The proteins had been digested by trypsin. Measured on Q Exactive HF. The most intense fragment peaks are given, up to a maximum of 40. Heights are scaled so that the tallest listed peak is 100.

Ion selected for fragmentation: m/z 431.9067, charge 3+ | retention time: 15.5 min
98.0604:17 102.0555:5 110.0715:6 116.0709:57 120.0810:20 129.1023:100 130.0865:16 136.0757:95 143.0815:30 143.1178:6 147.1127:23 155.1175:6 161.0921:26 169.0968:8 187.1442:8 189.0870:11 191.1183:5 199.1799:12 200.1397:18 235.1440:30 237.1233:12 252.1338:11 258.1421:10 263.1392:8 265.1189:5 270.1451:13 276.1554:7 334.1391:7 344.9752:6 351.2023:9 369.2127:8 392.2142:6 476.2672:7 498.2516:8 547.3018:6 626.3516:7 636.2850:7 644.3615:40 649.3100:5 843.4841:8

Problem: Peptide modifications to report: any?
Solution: No modification to report.

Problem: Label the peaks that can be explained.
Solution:
y1: 147.1127
y2: 276.1554
y4: 476.2672
y6: 644.3615
y10³⁺: 369.2127
b2: 189.0870
y1-H2O: 129.1023
y1-NH3: 130.0865
y2-H2O: 258.1421
y6-H2O: 626.3516
b3-H2O: 334.1391
a2: 161.0921
int(PAT-H2O): 252.1338
int(PAT): 270.1451
int(PATVE): 498.2516
imm(E): 102.0555
imm(Y): 136.0757

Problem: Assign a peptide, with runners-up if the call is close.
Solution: STYVAKPATVEK
Certainty: 99%